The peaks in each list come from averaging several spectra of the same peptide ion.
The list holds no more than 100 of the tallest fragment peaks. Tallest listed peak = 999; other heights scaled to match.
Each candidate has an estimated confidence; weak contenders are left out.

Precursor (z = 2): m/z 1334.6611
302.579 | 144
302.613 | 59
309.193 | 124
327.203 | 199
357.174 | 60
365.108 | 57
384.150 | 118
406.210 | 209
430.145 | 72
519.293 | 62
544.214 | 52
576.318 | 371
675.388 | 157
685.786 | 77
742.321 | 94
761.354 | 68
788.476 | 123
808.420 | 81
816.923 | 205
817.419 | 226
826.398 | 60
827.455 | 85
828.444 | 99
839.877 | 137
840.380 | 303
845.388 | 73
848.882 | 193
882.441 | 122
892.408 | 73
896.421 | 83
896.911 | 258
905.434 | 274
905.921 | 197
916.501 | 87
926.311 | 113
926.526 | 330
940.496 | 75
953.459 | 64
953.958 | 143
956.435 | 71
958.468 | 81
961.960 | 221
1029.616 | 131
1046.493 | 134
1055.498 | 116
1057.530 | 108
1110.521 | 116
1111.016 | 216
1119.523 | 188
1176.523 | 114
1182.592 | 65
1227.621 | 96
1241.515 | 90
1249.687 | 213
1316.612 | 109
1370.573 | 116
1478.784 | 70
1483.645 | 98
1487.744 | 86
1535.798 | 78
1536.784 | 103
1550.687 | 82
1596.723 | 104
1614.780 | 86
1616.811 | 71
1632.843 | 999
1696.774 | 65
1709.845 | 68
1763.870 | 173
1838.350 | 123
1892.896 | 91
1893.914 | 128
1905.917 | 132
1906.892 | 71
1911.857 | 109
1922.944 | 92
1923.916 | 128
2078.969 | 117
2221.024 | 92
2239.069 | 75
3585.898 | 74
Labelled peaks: y3 +MQK (406.210), y4 +I (519.293), y5 +G (576.318), y6 +V (675.388), y7 +L (788.476), y8 +Q (916.501), y9 +L (1029.616), y11 +GY (1249.687), y13 +ND (1478.784), y14 +G (1535.798), y15 +P (1632.843), y15(2+) (816.923), y16 +M (1763.870), y16(2+) (882.441), y17 +E (1892.896), y18 +W (2078.969), b7 (905.434), y15-H2O (1614.780), y15-NH3(2+) (808.420), int. PGND (384.150), int. WEMP (544.214), y15(2+) iso1 (817.419), y14 iso1 (1536.784), y17 iso1 (1893.914)
Shortlist: {"AYELLWEMPGNDGYLQLVGIMQK": 0.99}
Modifications: none | Chemical formula: C122H186N28O35S2 | Calculated monoisotopic mass: 2667.3077 Da | Taxon: Escherichia coli

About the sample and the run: Source organism: Escherichia coli. Note that fragmentation was by HCD.